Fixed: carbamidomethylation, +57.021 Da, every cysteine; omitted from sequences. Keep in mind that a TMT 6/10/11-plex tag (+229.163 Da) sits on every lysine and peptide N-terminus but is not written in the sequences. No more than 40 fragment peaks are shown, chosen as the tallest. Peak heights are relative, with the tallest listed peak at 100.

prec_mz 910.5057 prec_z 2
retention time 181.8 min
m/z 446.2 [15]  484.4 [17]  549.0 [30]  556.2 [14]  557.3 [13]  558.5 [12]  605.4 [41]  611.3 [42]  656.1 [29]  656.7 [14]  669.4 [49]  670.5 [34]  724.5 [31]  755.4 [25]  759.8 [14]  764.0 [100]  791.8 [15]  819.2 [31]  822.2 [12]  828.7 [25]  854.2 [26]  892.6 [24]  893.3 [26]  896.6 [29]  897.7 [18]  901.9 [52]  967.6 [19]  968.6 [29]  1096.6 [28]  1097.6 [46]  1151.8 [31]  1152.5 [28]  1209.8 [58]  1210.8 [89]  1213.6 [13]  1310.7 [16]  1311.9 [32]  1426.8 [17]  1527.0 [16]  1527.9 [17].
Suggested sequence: NVLINLAEITDTQF
Probability: 99%
Modified residues: only the fixed ones
Elemental formula: C79[13C]4H135N18[15N]O26
Mass error: +2.1 ppm
Backbone bonds with an ion: 8 of 13
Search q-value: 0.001
Source protein: Formimidoyltransferase-cyclodeaminase (PAPYR_10839, A0ABQ8U6W1)
Measured neutral mass: 1818.997 Da
Specificity: one end was not made by the enzyme
Annotated peaks: {"611.3": "y5", "724.5": "y6", "1151.8": "y10", "556.2": "b3", "669.4": "b4", "896.6": "b6", "967.6": "b7", "1096.6": "b8", "1209.8": "b9", "1310.7": "b10", "1527.0": "b12", "755.4": "a5", "901.9": "precursor-H2O++", "897.7": "b6 iso1", "1527.9": "b12 iso1"}

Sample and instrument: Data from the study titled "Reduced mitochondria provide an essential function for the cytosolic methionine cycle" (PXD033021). The sample was sourced from Paratrimastix pyriformis. Sample conditions: material: cells; tmt channels: differential centrifugation subcellular fractions (LOPIT). Proteolysis: trypsin. Fragmentation by CID; spectra measured on Orbitrap Fusion. Expect fragment mass errors of up to 0.5 m/z.